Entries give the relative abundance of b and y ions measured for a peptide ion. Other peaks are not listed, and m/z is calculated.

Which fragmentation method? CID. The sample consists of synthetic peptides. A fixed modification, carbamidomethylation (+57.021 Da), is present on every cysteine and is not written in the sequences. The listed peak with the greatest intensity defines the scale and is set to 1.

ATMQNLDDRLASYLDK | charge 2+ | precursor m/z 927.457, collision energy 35
262.140 0.08 <y2>
304.133 0.02 <b3>
375.224 0.30 <y3>
432.191 0.05 <b4>
483.274 0.04 <y8^2+>
523.240 0.03 <b9^2+>
538.287 0.32 <y4>
540.788 0.02 <y9^2+>
546.234 0.06 <b5>
579.782 0.03 <b10^2+>
598.301 0.02 <y10^2+>
615.301 0.04 <b11^2+>
625.319 0.63 <y5>
654.843 0.02 <y11^2+>
658.817 0.05 <b12^2+>
659.318 0.16 <b6>
696.356 0.29 <y6>
711.865 0.07 <y12^2+>
740.348 0.11 <b13^2+>
774.345 0.27 <b7>
775.894 0.20 <y13^2+>
796.891 0.05 <b14^2+>
809.440 0.18 <y7>
841.414 0.56 <y14^2+>
854.404 0.25 <b15^2+>
889.372 0.35 <b8>
891.938 0.18 <y15^2+>
965.541 1.00 <y8>
1045.473 0.22 <b9>
1080.568 0.86 <y9>
1158.557 0.34 <b10>
1195.595 0.32 <y10>
1229.594 0.99 <b11>
1308.679 0.14 <y11>
1316.626 0.53 <b12>
1422.722 0.23 <y12>
1479.690 0.47 <b13>
1550.781 0.06 <y13>
1592.774 0.52 <b14>
1681.821 0.01 <y14>
1707.801 0.48 <b15>

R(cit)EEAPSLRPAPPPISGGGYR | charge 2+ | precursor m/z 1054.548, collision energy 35
509.247 0.02 <y5>
719.402 0.02 <y14^2+>
811.444 0.11 <y16^2+>
846.963 1.00 <y17^2+>
903.468 0.01 <y9>
911.484 0.39 <y18^2+>
940.485 0.03 <b8>
967.492 0.09 <b19^2+>
976.005 0.94 <y19^2+>
1000.521 0.10 <y10>
1037.537 0.15 <b9>
1108.575 0.02 <b10>
1168.611 0.16 <y12>

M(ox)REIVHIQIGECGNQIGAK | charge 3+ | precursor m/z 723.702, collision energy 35
275.171 0.09 <y3>
304.144 0.01 <b2>
388.255 0.05 <y4>
391.703 0.50 <b6^2+>
424.208 0.03 <y8^2+>
433.186 0.02 <b3>
448.245 0.23 <b7^2+>
512.274 1.00 <b8^2+>
516.314 0.02 <y5>
517.240 0.02 <y10^2+>
546.270 0.08 <b4>
568.816 0.42 <b9^2+>
573.782 0.09 <y11^2+>
597.327 0.15 <b10^2+>
630.357 0.07 <y6>
637.812 0.06 <y12^2+>
645.339 0.35 <b5>
661.848 0.28 <b11^2+>
687.378 0.25 <y7>
694.354 0.15 <y13^2+>
741.863 0.13 <b12^2+>
762.883 0.12 <y14^2+>
770.374 0.06 <b13^2+>
782.398 0.33 <b6>
812.417 0.04 <y15^2+>
827.395 0.07 <b14^2+>
847.409 0.21 <y8>
868.959 0.03 <y16^2+>
891.425 0.25 <b15^2+>
895.482 0.20 <b7>
933.481 0.06 <y17^2+>
947.967 0.22 <b16^2+>
976.452 0.23 <y9>
1011.531 0.09 <y18^2+>
1011.996 0.09 <b18^2+>
1023.540 0.04 <b8>
1033.473 0.74 <y10>
1136.625 0.03 <b9>
1146.557 0.39 <y11>
1274.616 0.14 <y12>
1387.700 0.03 <y13>

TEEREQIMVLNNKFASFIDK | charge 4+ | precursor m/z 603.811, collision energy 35
231.098 0.07 <b2>
262.140 0.01 <y2>
387.175 0.05 <b6^2+>
414.219 0.01 <y7^2+>
443.717 0.11 <b7^2+>
465.926 0.02 <y12^3+>
509.237 0.15 <b8^2+>
516.241 0.01 <b4>
529.272 0.01 <b13^3+>
535.287 0.03 <y9^2+>
547.301 0.03 <y14^3+>
558.771 0.05 <b9^2+>
578.294 0.01 <b14^3+>
589.987 0.03 <y15^3+>
592.309 0.14 <y10^2+>
609.324 0.02 <y5>
615.313 0.01 <b10^2+>
645.284 0.02 <b5>
648.851 0.34 <y11^2+>
672.335 0.02 <b11^2+>
680.361 0.04 <y6>
685.035 0.07 <y17^3+>
698.385 0.48 <y12^2+>
728.049 1.00 <y18^3+>
756.044 0.02 <b19^3+>
763.905 0.66 <y13^2+>
771.063 0.15 <y19^3+>
773.342 0.13 <b6>
793.404 0.03 <b13^2+>
820.447 0.13 <y14^2+>
827.430 0.07 <y7>
866.938 0.02 <b14^2+>
886.427 0.09 <b7>
902.457 0.01 <b15^2+>
1017.467 0.02 <b8>

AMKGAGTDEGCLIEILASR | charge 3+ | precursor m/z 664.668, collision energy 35
262.151 0.15 <y2>
331.180 0.05 <b3>
333.188 0.42 <y3>
401.245 0.07 <y7^2+>
431.192 0.01 <b9^2+>
446.272 0.45 <y4>
457.787 0.04 <y8^2+>
459.238 0.05 <b5>
459.703 0.02 <b10^2+>
516.260 0.02 <b6>
537.802 0.04 <y9^2+>
539.718 0.06 <b11^2+>
559.356 0.46 <y5>
566.313 0.03 <y10^2+>
596.260 0.23 <b12^2+>
617.308 0.07 <b7>
630.834 0.07 <y11^2+>
652.802 0.47 <b13^2+>
688.399 1.00 <y6>
717.324 0.36 <b14^2+>
732.334 0.08 <b8>
738.872 0.01 <y13^2+>
767.383 0.04 <y14^2+>
773.866 0.38 <b15^2+>
801.483 0.54 <y7>
802.901 0.02 <y15^2+>
830.408 0.40 <b16^2+>
831.412 0.09 <y16^2+>
861.377 0.07 <b9>
865.926 0.25 <b17^2+>
895.459 0.08 <y17^2+>
909.442 0.09 <b18^2+>
914.567 0.16 <y8>
918.399 0.04 <b10>
1074.598 0.02 <y9>
1078.429 0.06 <b11>
1131.619 0.02 <y10>
1191.513 0.09 <b12>
1304.597 0.03 <b13>
1433.640 0.01 <b14>